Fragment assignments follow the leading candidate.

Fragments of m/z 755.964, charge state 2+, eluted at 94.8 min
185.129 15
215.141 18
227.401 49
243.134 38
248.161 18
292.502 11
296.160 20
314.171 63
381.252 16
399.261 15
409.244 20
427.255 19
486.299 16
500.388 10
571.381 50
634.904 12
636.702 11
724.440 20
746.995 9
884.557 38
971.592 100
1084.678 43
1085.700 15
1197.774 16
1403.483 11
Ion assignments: 185.13 = int LA, 215.14 = a2, 243.13 = b2, 248.16 = y2, 296.16 = b3-18, 314.17 = b3, 399.26 = a4, 409.24 = b4-18, 427.26 = b4, 486.30 = y9^2, 571.38 = y5, 634.90 = y12^2, 884.56 = y8, 971.59 = y9, 1084.68 = y10
Best candidate: ELALISGQKPLITK
Estimated confidence: high, 99%
Elemental formula: C69H123N17O20
Monoisotopic mass: 1509.9130 Da
Intensity explained: 74%
Cleavages seen: 7 of 13
Protein: Large ribosomal subunit protein uL5 (rplE, Q04MM4)
Species: Streptococcus pneumoniae
Measured neutral mass: 1509.913 Da
Peptide ends: one end was not made by the enzyme

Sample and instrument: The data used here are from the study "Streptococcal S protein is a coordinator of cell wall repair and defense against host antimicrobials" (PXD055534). Biological source: Streptococcus pneumoniae D39. Sample conditions: strain: D39; material: cell lysate; medium: C+Y medium; time: exponential phase (OD600 0.2); extract: GFP-Trap pull-down. Digestion protease: trypsin. Spectrometer: Orbitrap Exploris 480.